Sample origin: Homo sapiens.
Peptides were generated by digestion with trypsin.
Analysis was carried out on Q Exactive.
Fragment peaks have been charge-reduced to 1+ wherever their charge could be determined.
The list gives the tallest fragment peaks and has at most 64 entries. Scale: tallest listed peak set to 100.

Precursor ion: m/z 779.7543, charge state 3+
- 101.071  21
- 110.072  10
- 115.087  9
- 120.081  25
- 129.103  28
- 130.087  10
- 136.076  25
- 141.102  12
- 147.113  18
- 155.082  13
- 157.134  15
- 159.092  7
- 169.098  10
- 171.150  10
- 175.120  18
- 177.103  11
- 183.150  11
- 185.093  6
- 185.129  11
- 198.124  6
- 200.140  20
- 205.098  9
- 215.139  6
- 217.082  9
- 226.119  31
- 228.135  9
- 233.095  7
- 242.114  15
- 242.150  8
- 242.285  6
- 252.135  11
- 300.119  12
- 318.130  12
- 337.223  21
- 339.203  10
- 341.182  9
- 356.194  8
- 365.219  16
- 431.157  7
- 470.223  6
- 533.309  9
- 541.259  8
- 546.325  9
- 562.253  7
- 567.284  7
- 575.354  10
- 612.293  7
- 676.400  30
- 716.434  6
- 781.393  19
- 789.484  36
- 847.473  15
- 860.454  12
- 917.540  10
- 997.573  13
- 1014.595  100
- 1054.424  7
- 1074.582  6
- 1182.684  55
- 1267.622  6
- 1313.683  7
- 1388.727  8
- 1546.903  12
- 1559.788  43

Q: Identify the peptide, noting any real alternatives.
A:
  TDTMIQTPGPLPAPQLTSTVLR (confidence 0.99)

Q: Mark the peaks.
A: 1014.60 y9 | 1182.68 y11 | 789.48 y7 | 676.40 y6 | 101.07 immonium Q | 175.12 y1 | 365.22 internal-PGPL | 997.57 y9-NH3 | 318.13 b3 | 1546.90 y15 | 300.12 b3-H2O | 252.14 internal-PGP | 917.54 y8 | 339.20 internal-PQL | 575.35 y5 | 217.08 b2 | 533.31 internal-PGPLPA | 562.25 b5 | 431.16 b4-H2O

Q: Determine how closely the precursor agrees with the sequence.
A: 0.0 ppm, based on a calculated m/z of 779.7543.

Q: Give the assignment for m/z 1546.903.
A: The signal at m/z 1546.903 corresponds to y15, namely the last 15 residues (PGPLPAPQLTSTVLR), charge 1+.

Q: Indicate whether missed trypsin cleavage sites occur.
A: None were missed.

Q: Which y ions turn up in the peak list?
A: y1, y5, y6, y7, y8, y9, y11 and y15.